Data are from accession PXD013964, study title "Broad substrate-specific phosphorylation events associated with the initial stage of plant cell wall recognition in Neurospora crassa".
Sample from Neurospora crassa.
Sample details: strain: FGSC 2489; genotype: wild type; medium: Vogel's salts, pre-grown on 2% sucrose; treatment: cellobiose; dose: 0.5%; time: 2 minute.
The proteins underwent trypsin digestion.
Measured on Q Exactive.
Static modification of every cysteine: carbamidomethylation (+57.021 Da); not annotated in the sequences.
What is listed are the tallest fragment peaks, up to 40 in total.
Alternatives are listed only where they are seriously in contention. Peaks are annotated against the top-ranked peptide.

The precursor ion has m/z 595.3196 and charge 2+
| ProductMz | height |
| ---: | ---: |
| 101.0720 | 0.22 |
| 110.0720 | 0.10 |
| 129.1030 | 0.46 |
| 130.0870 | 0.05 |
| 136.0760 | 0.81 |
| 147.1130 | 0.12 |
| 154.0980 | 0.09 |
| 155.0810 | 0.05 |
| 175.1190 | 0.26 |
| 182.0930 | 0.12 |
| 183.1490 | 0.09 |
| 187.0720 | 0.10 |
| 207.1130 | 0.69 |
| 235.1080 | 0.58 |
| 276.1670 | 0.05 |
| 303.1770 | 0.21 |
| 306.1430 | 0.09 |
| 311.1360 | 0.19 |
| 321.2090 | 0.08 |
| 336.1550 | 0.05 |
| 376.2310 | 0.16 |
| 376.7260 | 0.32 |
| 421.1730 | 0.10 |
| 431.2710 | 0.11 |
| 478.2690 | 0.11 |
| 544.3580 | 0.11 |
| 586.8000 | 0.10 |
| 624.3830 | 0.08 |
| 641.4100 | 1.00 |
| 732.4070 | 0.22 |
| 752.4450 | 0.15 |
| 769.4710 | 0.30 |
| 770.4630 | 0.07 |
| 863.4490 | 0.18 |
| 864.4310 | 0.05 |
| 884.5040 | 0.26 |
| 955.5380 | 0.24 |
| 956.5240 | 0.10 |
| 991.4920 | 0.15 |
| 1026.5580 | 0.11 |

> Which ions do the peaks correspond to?
imm Q = 101.07, imm Y = 136.08, y1+ = 175.12, internal AD = 187.07, a2+ = 207.11, b2+ = 235.11, y3+ = 303.18, b3+ = 306.14, y6++ = 321.21, y7-NH3++ = 376.73, b4+ = 421.17, y4+ = 431.27, y9++ = 478.27, y5+ = 544.36, precursor-NH3++ = 586.80, y6-NH3+ = 624.38, y6+ = 641.41, y7-NH3+ = 752.45, y7+ = 769.47, y8+ = 884.50, y9+ = 955.54, y10+ = 1026.56

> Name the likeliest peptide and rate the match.
YAADQPLKGAR
Est. probability: 99%